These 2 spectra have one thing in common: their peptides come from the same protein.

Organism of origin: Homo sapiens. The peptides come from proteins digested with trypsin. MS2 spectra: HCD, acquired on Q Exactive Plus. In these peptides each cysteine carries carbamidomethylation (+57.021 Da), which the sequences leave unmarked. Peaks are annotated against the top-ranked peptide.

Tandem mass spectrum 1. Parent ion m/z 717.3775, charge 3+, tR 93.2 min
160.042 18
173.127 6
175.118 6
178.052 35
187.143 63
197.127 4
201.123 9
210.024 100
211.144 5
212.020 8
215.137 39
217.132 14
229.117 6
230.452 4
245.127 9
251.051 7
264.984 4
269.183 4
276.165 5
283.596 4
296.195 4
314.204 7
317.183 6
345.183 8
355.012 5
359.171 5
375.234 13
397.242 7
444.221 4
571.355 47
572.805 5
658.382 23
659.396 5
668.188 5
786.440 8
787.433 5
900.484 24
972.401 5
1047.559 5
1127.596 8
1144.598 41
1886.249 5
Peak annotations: y1 175.118 | y2 276.165 | y3 375.234 | y5 571.355 | y6 658.382 | y7 786.440 | y8 900.484 | y9 1047.559 | y10 1144.598 | y10 2+ 572.805 | b2 215.137 | b3 314.204 | b2-H2O 197.127 | b3-H2O 296.195 | b4-H2O 397.242 | a2 187.143 | int(VT-CO) 173.127 | int(VT) 201.123 | int(PF-CO) 217.132 | int(VE) 229.117 | int(PF) 245.127 | int(PFN) 359.171
Possible identities:
- TLVTVEAEYPFNQSPVVTR: near certain

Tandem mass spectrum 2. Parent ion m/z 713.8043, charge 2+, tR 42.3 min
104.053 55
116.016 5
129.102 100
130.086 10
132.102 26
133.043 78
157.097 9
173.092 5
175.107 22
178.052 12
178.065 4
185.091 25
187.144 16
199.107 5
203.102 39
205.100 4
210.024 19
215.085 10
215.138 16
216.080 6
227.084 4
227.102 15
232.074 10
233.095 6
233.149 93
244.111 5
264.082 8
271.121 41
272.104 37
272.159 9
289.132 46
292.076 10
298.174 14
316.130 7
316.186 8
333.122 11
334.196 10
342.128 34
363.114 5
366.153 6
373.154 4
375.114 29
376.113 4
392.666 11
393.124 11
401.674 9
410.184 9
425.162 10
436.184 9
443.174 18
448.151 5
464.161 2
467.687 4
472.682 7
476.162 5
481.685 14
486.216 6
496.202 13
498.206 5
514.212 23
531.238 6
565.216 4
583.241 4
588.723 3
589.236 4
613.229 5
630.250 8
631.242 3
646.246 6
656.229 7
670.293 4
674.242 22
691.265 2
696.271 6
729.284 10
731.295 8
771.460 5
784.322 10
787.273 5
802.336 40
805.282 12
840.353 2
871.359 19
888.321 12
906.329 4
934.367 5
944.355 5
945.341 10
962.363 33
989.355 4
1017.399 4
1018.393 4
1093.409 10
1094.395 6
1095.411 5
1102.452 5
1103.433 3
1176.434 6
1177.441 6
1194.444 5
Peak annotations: y1 132.102 | y2 233.149 | y3 334.196 | b2 289.132 | b5 630.250 | b6 731.295 | b6 2+ 366.153 | b7 802.336 | b7 2+ 401.674 | b8 962.363 | b8 2+ 481.685 | b9 1093.409 | b10 1194.444 | y2-H2O 215.138 | y3-H2O 316.186 | b2-H2O 271.121 | b2-NH3 272.104 | b4-NH3 498.206 | b5-NH3 613.229 | b7-H2O 784.322 | b7-H2O 2+ 392.666 | b8-H2O 944.355 | b8-NH3 945.341 | b8-H2O 2+ 472.682 | b10-H2O 1176.434 | b10-NH3 1177.441 | b10-H2O 2+ 588.723 | a1 133.043 | a8 934.367 | int(TA) 173.092 | int(TT-CO) 175.107 | int(TT-H2O) 185.091 | int(PE-CO) 199.107 | int(TT) 203.102 | int(MT-CO) 205.100 | int(MT-H2O) 215.085 | int(PE) 227.102 | int(AC) 232.074 | int(MT) 233.095 | int(CM-CO) 264.082 | int(CM) 292.076 | int(TAC) 333.122 | int(PED) 342.128 | int(ACM) 363.114 | int(CMT-H2O) 375.114 | int(CMT) 393.124 | int(PEDT) 443.174 | int(DTAC) 448.151 | int(TACM) 464.161 | int(PEDTA) 514.212 | int(PEDTAC) 674.242 | immonium M 104.053
Possible identities:
- CKPEDTACMTTL: near certain

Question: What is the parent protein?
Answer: Secreted Ly-6/uPAR-related protein 1 (SLURP1, P55000).

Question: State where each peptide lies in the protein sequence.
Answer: CKPEDTACMTTL (43-54), TLVTVEAEYPFNQSPVVTR (53-71).

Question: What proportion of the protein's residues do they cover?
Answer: 29 of 103 residues; coverage 28%.